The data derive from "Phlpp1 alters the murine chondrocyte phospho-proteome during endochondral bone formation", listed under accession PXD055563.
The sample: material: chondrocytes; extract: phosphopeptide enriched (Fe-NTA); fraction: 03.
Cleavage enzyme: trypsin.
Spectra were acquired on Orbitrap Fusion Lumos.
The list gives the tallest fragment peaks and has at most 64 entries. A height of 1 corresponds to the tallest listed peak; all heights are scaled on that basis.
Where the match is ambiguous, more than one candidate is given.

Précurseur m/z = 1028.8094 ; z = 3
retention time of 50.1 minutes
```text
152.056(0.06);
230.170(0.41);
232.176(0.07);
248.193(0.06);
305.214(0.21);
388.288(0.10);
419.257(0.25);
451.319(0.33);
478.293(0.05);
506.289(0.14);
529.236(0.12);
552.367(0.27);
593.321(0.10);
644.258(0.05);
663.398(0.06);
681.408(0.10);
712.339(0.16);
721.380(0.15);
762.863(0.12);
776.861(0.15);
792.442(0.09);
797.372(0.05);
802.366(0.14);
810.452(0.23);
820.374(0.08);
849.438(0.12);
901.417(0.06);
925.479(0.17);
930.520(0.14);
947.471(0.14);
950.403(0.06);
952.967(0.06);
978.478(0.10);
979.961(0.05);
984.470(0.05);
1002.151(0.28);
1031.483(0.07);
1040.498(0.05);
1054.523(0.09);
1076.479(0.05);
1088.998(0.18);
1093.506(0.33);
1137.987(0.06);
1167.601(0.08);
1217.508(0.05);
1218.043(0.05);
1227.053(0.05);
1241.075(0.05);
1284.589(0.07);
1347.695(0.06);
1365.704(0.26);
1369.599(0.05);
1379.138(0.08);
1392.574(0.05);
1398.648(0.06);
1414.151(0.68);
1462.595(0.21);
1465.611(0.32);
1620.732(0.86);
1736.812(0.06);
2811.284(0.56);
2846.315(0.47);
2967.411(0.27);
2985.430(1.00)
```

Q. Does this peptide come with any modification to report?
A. Yes, the peptide bears a TMTpro tag on the N-terminus, phosphorylation on S12 and a TMTpro tag on K21.

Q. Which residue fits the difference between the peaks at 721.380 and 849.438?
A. Measured gap 128.058 versus residue mass 128.059: a match to glutamine (Q).

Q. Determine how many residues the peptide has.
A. Number of residues: 21.

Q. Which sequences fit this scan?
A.
#1 (+304.21)-NSSQQEDSSRES(+79.97)PTLEDEETK(+304.21)	fairly high, 85%
#2 (+304.21)-NSSQQEDSSRESPT(+79.97)LEDEETK(+304.21)	very low, 10%
These differ only in where the modification sits.

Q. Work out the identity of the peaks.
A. {"whole tag": 305.214, "b1": 419.257, "y1": 451.319, "a2": 478.293, "b2": 506.289, "y2": 552.367, "b3": 593.321, "y3-H2O": 663.398, "y3": 681.408, "b10++": 712.339, "b4": 721.380, "b11++": 776.861, "y4-H2O": 792.442, "y4": 810.452, "b5": 849.438, "y5": 925.479, "y14-H3PO4++": 947.471, "b14-H2O++": 950.403, "b6": 978.478, "b16-H3PO4++": 1031.483, "y6": 1054.523, "b7-NH3": 1076.479, "b17-H3PO4++": 1088.998, "b7": 1093.506, "b17++": 1137.987, "y7": 1167.601, "b19-H3PO4++": 1218.043, "y19-H3PO4++": 1241.075, "y20-H3PO4++": 1284.589, "y9-H2O": 1347.695, "y9": 1365.704}

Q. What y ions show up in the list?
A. y1, y2, y3, y4, y5, y6, y7 and y9.

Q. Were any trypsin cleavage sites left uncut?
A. 1, C-terminal to R10.

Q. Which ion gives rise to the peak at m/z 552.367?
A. The peak at m/z 552.367 comes from y2, that is, the last 2 residues (TK), charge 1+.

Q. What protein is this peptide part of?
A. Remodeling and spacing factor 1 (Rsf1, E9PWW9), residues 221 to 241.